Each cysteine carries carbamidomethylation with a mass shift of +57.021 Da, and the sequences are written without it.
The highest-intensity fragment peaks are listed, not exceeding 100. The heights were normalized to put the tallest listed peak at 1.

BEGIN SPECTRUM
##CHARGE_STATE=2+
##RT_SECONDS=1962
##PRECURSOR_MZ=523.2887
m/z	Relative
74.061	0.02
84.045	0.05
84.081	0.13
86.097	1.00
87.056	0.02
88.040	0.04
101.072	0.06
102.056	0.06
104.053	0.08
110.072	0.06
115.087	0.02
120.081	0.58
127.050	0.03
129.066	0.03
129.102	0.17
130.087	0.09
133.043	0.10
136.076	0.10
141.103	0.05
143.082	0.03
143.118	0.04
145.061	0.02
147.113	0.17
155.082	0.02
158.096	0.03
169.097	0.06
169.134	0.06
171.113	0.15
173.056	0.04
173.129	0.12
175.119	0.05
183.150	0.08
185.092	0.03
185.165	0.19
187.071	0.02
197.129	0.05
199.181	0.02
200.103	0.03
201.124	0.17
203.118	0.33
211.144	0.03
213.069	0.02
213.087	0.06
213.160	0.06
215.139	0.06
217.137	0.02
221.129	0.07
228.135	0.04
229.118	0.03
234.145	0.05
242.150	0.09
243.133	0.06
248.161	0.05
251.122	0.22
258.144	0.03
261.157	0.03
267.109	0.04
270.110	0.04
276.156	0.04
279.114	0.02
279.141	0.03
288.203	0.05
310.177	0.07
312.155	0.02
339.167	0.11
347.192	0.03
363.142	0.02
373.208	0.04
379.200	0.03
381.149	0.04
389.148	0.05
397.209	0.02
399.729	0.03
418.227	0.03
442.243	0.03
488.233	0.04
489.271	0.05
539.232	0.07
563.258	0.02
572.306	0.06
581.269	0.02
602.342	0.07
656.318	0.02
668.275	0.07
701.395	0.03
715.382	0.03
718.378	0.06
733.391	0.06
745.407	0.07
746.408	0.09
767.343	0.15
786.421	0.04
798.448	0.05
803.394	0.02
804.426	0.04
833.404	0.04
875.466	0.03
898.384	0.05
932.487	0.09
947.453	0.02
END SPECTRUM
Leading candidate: IGAAMLAAAEK
Certainty: almost certain
Other possibilities: none
Modified residues: none
Chemical formula: C45H80N12O14S
Precursor error: -0.9 ppm
Backbone bonds with an ion: 9 of 10
Neutral mass: 1044.563 Da
Fragment annotation:
ion	m/z
immonium E-H2O	84.045
immonium K-NH3	84.081
immonium L/I	86.097
immonium E	102.056
immonium M	104.053
y1-H2O	129.102
y1-NH3	130.087
a2	143.118
y1	147.113
b2	171.113
internal GAA	200.103
b3	242.150
y2-H2O	258.144
y2	276.156
y3	347.192
y4	418.227
y5	489.271
y7-H2O	715.382
y7	733.391
y8-H2O	786.421
y8	804.426
y9	875.466
y10	932.487

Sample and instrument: Protein digestion was performed with trypsin. Fragmented using HCD.